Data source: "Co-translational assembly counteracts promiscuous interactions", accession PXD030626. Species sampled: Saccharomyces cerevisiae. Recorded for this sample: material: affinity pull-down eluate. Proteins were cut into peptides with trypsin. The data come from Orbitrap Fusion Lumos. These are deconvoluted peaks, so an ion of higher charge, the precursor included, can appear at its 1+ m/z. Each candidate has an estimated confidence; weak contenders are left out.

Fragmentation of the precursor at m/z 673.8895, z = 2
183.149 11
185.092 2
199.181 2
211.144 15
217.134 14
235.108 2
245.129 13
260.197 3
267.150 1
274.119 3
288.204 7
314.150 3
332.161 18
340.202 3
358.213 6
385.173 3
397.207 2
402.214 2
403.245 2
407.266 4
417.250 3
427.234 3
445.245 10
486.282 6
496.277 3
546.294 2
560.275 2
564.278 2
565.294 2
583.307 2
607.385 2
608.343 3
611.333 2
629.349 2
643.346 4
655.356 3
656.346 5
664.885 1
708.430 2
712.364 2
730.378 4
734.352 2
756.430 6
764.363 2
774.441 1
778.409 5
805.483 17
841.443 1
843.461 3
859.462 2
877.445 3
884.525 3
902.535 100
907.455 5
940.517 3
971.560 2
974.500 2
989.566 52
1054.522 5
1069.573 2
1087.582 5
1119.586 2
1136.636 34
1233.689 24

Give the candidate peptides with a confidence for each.
LPFSPPTTVFIK
Chance of being right: 0.99

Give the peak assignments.
- 183.15: a2
- 185.09: internal-SP
- 211.14: b2
- 217.13: internal-PF-CO
- 235.11: internal-FS
- 245.13: internal-PF
- 260.20: y2
- 314.15: internal-PFS-H2O
- 332.16: internal-PFS
- 340.20: b3-H2O
- 358.21: b3
- 397.21: internal-PPTT
- 403.25: y7++
- 407.27: y3
- 417.25: a4
- 427.23: b4-H2O
- 445.25: b4
- 486.28: y9-H2O++
- 496.28: internal-PPTTV
- 546.29: internal-PTTVF
- 607.39: y5
- 608.34: y11-H2O++
- 643.35: internal-PPTTVF
- 664.89: precursor-H2O++
- 708.43: y6
- 805.48: y7
- 841.44: b8
- 884.53: y8-H2O
- 902.54: y8
- 940.52: b9
- 971.56: y9-H2O
- 989.57: y9
- 1069.57: b10-H2O
- 1087.58: b10
- 1136.64: y10
- 1233.69: y11

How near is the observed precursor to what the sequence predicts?
Compared with the calculated m/z (673.8896), the error amounts to -0.1 ppm.

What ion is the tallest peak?
The peak at m/z 902.535 comes from y8, that is, the last 8 residues (PPTTVFIK), charge 1+.

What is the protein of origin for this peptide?
Essential nuclear protein 1 (ENP1, P38333), residues 362 to 373.